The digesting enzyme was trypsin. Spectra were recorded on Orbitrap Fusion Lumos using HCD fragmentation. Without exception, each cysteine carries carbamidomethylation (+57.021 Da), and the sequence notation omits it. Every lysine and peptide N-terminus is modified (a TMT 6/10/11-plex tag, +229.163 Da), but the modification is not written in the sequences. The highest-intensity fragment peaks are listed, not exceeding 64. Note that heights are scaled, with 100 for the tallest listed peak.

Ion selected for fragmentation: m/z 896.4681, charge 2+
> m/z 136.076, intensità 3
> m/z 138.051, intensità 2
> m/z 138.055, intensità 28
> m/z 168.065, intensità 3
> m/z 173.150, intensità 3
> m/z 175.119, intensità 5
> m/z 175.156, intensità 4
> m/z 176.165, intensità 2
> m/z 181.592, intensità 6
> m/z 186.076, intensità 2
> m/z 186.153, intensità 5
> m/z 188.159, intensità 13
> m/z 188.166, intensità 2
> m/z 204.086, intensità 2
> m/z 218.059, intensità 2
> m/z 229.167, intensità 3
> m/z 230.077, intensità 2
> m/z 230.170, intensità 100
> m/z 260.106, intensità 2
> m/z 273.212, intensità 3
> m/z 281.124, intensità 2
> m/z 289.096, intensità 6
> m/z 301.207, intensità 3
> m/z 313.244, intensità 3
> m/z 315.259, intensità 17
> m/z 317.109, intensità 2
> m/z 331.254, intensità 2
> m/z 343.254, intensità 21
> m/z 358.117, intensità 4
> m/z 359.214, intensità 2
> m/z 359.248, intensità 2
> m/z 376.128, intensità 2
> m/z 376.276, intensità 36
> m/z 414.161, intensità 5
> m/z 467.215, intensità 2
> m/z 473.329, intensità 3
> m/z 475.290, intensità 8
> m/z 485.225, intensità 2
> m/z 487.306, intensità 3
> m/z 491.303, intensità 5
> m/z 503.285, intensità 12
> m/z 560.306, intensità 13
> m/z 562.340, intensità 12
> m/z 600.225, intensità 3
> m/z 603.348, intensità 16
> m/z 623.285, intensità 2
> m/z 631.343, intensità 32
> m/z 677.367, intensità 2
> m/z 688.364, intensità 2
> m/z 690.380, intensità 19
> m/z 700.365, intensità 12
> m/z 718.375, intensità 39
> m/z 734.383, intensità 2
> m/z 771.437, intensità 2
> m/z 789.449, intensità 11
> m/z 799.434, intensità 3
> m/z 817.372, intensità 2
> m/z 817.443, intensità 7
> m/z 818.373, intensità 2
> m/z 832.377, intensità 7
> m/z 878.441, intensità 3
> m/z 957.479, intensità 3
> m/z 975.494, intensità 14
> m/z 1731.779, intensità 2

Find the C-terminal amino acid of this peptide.
Lysine (K).

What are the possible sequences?
LCGASVPSNDADK
Est. probability: 0.99

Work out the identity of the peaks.
376.276 y1+ +K | 491.303 y2+ +D | 562.340 y3+ +A | 677.367 y4+ +D | 878.441 y6+ +SN | 975.494 y7+ +P | 343.254 b1+ +L | 503.285 b2+ +C | 560.306 b3+ +G | 631.343 b4+ +A | 718.375 b5+ +S | 817.443 b6+ +V | 359.248 y1-NH3+ | 957.479 y7-H2O+ | 700.365 b5-H2O+ | 799.434 b6-H2O+ | 315.259 a1+ | 475.290 a2+ | 603.348 a4+ | 690.380 a5+ | 789.449 a6+ | 218.059 CG internal | 230.077 ND internal | 289.096 CGA internal | 317.109 SND internal | 376.128 CGAS internal | 414.161 PSND internal | 600.225 PSNDAD internal | 230.170 whole tag

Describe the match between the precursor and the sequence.
The expected m/z is 896.4692, making the error -1.2 ppm.

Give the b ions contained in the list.
b1, b2, b3, b4, b5 and b6.

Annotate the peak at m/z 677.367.
Peak m/z 677.367 -> y4+: the last 4 residues (DADK), charge 1+.

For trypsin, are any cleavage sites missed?
No missed cleavages.